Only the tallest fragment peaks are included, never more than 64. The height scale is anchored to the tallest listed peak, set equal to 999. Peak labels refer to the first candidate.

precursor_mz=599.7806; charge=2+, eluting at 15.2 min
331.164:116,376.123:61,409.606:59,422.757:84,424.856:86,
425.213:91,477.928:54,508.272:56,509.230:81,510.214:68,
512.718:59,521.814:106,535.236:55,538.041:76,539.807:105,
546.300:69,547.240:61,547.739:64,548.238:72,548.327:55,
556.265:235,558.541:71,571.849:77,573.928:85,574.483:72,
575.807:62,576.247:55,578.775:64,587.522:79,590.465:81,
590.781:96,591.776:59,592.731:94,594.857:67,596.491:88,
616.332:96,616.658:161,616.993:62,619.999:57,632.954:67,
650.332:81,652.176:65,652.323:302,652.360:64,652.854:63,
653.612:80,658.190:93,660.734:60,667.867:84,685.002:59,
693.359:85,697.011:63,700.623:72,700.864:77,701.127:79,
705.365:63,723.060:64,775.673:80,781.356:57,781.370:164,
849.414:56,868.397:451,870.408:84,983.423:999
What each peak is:
- y3 +WFR, 508.272
- y5 +GS, 652.323
- y6 +E, 781.356
- y7 +S, 868.397
- y8 +D, 983.423
- y9 2+ +K, 556.265
- b3 +SKD, 331.164
- b5 +SE, 547.240
- b9 2+, 512.718
- precursor-H2O 2+, 590.781
Match: SKDSEGSWFR, 99%
Mods: none
Elemental formula: C52H75N15O18
Share of listed intensity explained: 37%
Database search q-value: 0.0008
From protein: Protein NipSnap homolog 1 (Nipsnap1, O55125)
Precursor neutral mass: 1197.547 Da

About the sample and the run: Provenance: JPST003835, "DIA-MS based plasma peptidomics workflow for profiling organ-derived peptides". The origin of the sample is Mus musculus. Experimental condition: material: liver; extract: endogenous peptide extract. No enzymatic digestion preceded the measurement of these peptides. Measured on timsTOF HT.